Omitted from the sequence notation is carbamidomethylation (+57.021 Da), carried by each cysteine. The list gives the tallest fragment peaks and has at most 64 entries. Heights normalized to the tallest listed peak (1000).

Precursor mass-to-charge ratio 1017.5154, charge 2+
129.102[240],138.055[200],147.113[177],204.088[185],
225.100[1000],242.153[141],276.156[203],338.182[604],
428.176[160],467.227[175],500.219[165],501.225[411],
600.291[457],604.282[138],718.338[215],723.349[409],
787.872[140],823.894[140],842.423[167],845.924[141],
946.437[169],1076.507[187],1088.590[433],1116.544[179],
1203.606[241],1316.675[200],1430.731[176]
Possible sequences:
#1 SHIEHNLDGLTVEEALEK | 0.99
Chemical formula: C87H140N24O32
Monoisotopic mass: 2033.0065 Da
Precursor mass error: +4.8 ppm
Share of listed intensity explained: 73%
Bond coverage: 13 of 17
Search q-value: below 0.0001
Peak annotations:
mz,ion
147.113,y1
276.156,y2
1088.590,y10
1203.606,y11
1430.731,y13
225.100,b2
338.182,b3
467.227,b4
604.282,b5
718.338,b6
946.437,b8
1116.544,b10
1316.675,b12
723.349,b13 2+
787.872,b14 2+
129.102,y1-H2O
600.291,b11-H2O 2+

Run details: The sample was obtained from Arabidopsis thaliana. The sample: strain: Col-0; genotype: wild type; material: seedlings (cotyledons); treatment: none (no lincomycin); time: 6 days after sowing; extract: soluble protein fraction. Digestion enzyme: trypsin. For these measurements the instrument was Q Exactive.